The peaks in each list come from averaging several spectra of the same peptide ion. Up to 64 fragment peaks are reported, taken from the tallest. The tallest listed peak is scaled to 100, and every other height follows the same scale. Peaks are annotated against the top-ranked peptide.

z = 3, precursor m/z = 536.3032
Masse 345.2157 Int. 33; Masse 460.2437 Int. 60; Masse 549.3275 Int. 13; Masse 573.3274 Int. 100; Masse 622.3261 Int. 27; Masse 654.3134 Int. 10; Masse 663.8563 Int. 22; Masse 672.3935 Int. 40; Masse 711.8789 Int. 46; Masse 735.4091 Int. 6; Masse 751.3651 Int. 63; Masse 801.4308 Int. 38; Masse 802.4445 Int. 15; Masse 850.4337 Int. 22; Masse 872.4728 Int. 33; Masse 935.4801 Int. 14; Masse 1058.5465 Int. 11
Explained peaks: 345.2157 [y3 +GLR]; 460.2437 [y4 +D]; 573.3274 [y5 +L]; 672.3935 [y6 +V]; 801.4308 [y7 +E]; 872.4728 [y8 +A]; 1058.5465 [y9 +W]; 711.8789 [y13^2+]; 549.3275 [b6]; 735.4091 [b7 +W]; 935.4801 [b9 +AE]; 622.3261 [int. PPGLWA]; 654.3134 [int. PGLWAE]; 802.4445 [y7 isotope]
Best match: ALPPGLWAEVLDGLR
How sure: high, 99%
Other contenders: -
PTMs: none
Share of listed intensity explained: 81%
Source protein: Pyruvate, phosphate dikinase 2 (PPDK2, Q42368)
Species: Zea mays
Stretches of unproven order: A1-L2, P3-L6, G13-R15

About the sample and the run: Material from Zea mays was analysed. Fragmentation mode: CID.